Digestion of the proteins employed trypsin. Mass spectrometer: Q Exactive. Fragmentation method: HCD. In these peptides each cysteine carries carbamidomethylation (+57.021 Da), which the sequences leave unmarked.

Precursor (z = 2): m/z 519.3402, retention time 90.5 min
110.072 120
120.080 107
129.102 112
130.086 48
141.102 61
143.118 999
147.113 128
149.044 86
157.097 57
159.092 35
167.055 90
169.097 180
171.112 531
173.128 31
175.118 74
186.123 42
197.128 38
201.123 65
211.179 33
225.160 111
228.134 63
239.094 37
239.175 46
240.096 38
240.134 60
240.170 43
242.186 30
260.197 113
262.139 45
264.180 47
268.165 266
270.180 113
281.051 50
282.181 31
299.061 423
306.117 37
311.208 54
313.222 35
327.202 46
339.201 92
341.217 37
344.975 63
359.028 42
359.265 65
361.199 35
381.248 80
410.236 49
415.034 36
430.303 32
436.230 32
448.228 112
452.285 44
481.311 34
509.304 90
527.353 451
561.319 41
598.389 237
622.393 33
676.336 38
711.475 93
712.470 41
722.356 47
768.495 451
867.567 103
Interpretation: GIVGLAPAVLK
ID confidence: 60%
Could also be: GIVGLAPAVIK (35%)
The I/L forms fit the peaks equally well.
Observed mass: 1036.666 Da
Marked peaks (first sequence):
110.072 120 n/a
120.080 107 n/a
129.102 112 y1-H2O
130.086 48 y1-NH3
141.102 61 int. AP-CO
143.118 999 a2
147.113 128 y1
149.044 86 n/a
157.097 57 int. VG
159.092 35 n/a
167.055 90 n/a
169.097 180 int. AP
171.112 531 b2
173.128 31 n/a
175.118 74 n/a
186.123 42 n/a
197.128 38 n/a
201.123 65 n/a
211.179 33 n/a
225.160 111 n/a
228.134 63 n/a
239.094 37 n/a
239.175 46 n/a
240.096 38 n/a
240.134 60 int. APA
240.170 43 n/a
242.186 30 a3
260.197 113 y2
262.139 45 n/a
264.180 47 y5++
268.165 266 int. PAV
270.180 113 b3
281.051 50 n/a
282.181 31 int. LAP
299.061 423 n/a
306.117 37 n/a
311.208 54 n/a
313.222 35 n/a
327.202 46 b4
339.201 92 int. GLAP
341.217 37 int. VGLA
344.975 63 n/a
359.028 42 n/a
359.265 65 y3
361.199 35 n/a
381.248 80 int. PAVL
410.236 49 n/a
415.034 36 n/a
430.303 32 y4
436.230 32 n/a
448.228 112 n/a
452.285 44 n/a
481.311 34 n/a
509.304 90 n/a
527.353 451 y5
561.319 41 n/a
598.389 237 y6
622.393 33 n/a
676.336 38 n/a
711.475 93 y7
712.470 41 n/a
722.356 47 n/a
768.495 451 y8
867.567 103 y9